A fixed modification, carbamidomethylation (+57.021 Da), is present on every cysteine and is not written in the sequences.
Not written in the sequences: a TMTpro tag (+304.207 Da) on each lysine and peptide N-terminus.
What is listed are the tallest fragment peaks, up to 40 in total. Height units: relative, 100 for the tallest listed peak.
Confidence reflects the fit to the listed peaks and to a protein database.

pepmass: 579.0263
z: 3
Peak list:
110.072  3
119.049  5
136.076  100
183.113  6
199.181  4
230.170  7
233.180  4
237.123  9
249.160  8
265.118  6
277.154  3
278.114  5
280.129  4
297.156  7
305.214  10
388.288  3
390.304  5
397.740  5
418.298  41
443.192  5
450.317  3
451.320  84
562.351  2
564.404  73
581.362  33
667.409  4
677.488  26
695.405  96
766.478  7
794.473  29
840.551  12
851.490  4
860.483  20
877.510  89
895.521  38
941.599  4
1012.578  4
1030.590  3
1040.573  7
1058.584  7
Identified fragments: 451.320 is y1 +K, 564.404 is y2 +L, 677.488 is y3 +L, 840.551 is y4 +Y, 941.599 is y5 +T, 418.298 is b1 +L, 581.362 is b2 +Y, 695.405 is b3 +N, 794.473 is b4 +V, 895.521 is b5 +T, 1058.584 is b6 +Y, 877.510 is b5-H2O, 1040.573 is b6-H2O, 390.304 is a1, 667.409 is a3, 766.478 is a4, 1030.590 is a6, 237.123 is int TY-CO, 249.160 is int YL-CO, 265.118 is int TY, 277.154 is int YL, 278.114 is int YN, 136.076 is immonium Y, 305.214 is intact tag
Candidate peptides: {"LYNVTYLLK": 0.99}
Precursor mass error: -0.4 ppm | Matched intensity: 89% | Bond coverage: 8 of 8 | From protein: Filamin-A isoform X1 (FLNA, A0A9F2N943) | Position in protein: 2616-2624 | Measured neutral mass: 1734.057 Da

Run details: Sample organism: Python bivittatus. Recorded for this sample: material: heart ventricle tissue; mixed: pooled feeding timepoints (TMT multiplex). Digestion: trypsin. Source instrument: Q Exactive HF-X. Where isotope peaks gave a fragment's charge, it was converted to its singly charged m/z.